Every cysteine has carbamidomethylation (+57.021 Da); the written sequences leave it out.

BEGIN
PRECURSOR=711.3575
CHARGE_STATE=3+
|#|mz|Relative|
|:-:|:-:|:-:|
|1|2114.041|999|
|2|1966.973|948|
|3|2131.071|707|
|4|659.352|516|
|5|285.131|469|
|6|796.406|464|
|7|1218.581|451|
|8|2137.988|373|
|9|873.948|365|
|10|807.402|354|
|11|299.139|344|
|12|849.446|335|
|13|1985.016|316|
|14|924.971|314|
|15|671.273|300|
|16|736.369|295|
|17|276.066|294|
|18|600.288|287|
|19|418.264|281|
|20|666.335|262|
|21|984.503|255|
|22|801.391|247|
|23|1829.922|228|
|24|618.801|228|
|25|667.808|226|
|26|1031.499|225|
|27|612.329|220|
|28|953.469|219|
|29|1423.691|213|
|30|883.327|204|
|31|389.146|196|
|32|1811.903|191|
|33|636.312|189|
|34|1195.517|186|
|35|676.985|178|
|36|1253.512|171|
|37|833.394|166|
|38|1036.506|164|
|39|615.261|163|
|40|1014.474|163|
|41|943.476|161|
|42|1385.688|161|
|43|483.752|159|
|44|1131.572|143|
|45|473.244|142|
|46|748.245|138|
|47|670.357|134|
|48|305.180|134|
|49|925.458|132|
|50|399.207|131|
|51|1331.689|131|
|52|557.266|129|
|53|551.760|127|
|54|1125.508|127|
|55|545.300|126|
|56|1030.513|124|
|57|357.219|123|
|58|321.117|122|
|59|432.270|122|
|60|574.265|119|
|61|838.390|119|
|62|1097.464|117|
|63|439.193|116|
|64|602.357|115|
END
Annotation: 1966.973 -> y17-18 | 659.352 -> y5 | 285.131 -> b2 | 796.406 -> y6 | 1218.581 -> y10 | 873.948 -> y15(2+) | 1985.016 -> y17 | 666.335 -> y11(2+) | 801.391 -> b7 | 1829.922 -> y16-18 | 1811.903 -> b16-18 | 943.476 -> y7 | 1131.572 -> y9 | 925.458 -> y7-18 | 1331.689 -> y11 | 557.266 -> y9-18(2+) | 545.300 -> y4 | 1030.513 -> y8 | 574.265 -> b5
ID: FHTSTINLSTSFHNELQR
Match probability: 99%
Next best: none
Elemental formula: C93H142N28O30 | Error: +2.8 ppm | Matched intensity: 35% | Observed mass: 2131.051 Da

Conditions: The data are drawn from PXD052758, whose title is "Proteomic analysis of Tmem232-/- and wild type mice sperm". The sample was obtained from Mus musculus. The sample: material: sperm from caudal epididymis; time: 8 weeks old; multiplexed genotypes: Tmem232 knockout and wild type. enzyme=trypsin. Instrument: timsTOF Pro. Peaks come from MaxQuant's processed lists, in which most multiply charged fragments are given as 1+.